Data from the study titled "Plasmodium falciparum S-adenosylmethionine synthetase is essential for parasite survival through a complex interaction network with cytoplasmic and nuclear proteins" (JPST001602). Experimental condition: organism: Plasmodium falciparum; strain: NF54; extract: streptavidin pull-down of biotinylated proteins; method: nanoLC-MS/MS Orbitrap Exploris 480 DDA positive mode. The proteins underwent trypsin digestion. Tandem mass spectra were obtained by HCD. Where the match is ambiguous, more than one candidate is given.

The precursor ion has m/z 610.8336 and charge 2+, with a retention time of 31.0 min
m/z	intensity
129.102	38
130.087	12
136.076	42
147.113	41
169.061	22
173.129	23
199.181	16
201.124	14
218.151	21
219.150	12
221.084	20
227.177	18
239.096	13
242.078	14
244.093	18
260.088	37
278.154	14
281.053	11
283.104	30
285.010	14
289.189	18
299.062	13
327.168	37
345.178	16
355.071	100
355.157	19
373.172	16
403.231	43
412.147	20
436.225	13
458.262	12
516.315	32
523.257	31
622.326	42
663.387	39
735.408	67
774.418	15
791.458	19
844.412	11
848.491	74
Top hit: GDSIILVSSAMK [firm, 99%]
Modified residues: none
Matched intensity: 41%
Bond coverage: 8 of 11
Measured neutral mass: 1219.653 Da
Interpreted peaks: 848.491 y8; 735.408 y7; 622.326 y6; 147.113 y1; 129.102 y1-H2O; 260.088 b3; 523.257 y5; 355.157 b4-H2O; 373.172 b4; 345.178 a4; 278.154 y2; 242.078 b3-H2O; 436.225 y4; 130.087 y1-NH3